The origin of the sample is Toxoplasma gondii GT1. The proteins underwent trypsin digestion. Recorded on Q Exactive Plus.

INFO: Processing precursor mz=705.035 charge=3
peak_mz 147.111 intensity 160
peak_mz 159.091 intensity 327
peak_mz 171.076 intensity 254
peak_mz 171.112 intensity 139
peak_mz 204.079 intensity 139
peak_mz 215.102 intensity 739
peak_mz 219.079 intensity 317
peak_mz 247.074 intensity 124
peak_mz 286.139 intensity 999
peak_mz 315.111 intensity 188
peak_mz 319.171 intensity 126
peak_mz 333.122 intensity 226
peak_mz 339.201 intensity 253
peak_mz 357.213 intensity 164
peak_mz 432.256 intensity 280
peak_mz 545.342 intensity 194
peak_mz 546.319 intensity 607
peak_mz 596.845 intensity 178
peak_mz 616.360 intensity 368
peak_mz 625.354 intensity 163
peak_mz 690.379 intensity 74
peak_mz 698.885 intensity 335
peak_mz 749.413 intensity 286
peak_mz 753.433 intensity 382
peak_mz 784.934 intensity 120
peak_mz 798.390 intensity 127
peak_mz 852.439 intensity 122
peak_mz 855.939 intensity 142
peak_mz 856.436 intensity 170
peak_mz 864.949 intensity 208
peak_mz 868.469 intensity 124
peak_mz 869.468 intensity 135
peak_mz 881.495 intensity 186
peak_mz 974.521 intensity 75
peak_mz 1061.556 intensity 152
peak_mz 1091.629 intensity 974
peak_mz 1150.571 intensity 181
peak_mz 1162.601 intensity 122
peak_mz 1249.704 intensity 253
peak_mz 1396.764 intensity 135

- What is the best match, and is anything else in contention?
  VDAVC[Carbamidomethyl]ATFGTPLQHAILSGR
Confidence: confident, 99%

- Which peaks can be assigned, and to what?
  171.112,internal AV
215.102,b2
286.139,b3
315.111,internal C[Carbamidomethyl]AT-18
319.171,y3
333.122,internal C[Carbamidomethyl]AT
339.201,internal PLQ
432.256,y4
545.342,y5
546.319,y10^2
596.845,y11^2
625.354,y12^2
690.379,y13-17^2
698.885,y13^2
749.413,y14^2
753.433,y7
784.934,y15^2
855.939,y16-18^2
856.436,y16-17^2
864.949,y16^2
881.495,y8
1091.629,y10
1249.704,y12
1396.764,y13

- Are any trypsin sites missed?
  No missed cleavages.

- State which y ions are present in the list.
  y3, y4, y5, y7, y8, y10, y11, y12, y13, y14, y15 and y16.

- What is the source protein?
  Tetratricopeptide repeat-containing protein (TGGT1_216050, A0A125YPN8), residues 225 to 244.